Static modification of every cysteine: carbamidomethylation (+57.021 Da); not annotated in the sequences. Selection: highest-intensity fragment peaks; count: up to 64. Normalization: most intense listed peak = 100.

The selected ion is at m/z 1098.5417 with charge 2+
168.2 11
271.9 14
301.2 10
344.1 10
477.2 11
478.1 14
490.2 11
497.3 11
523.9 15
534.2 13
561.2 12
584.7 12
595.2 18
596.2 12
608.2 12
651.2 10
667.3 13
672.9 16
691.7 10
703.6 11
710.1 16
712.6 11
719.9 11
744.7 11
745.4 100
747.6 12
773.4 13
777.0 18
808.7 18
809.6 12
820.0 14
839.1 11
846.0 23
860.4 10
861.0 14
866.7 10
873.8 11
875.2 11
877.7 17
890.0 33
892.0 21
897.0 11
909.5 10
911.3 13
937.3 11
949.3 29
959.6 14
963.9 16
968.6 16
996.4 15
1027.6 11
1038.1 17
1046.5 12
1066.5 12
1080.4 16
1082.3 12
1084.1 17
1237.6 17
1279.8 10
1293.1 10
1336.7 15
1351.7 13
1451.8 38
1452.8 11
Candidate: SLVNTVEDHEIVDPAVSSER
Conf.: 90%
Formula: C92H150N26O36
Calculated mass: 2195.0706 Da
Matched intensity: 28%
Bonds covered: 6 of 19
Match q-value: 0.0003
Measured neutral mass: 2195.069 Da
Residues whose order the peaks leave open: S1-V3, T5-I11, P14-V16, S17-R20
Fragment matches:
- 478.1: y4
- 497.3: b5-H2O
- 745.4: y7
- 860.4: y8
- 892.0: y16^2+
- 949.3: y17^2+
- 959.6: y9
- 1237.6: b11
- 1336.7: b12
- 1451.8: b13
- 1452.8: b13 13C

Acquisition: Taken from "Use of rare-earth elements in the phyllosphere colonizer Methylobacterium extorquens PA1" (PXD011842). Taxon: Methylorubrum extorquens PA1. Recorded for this sample: strain: PA1; material: bacterial cells; setting: in planta (Arabidopsis thaliana phyllosphere). Proteins were cut into peptides with trypsin. Setup: Orbitrap Fusion, HCD. Fragment masses are of low resolution, good to about 0.5 m/z.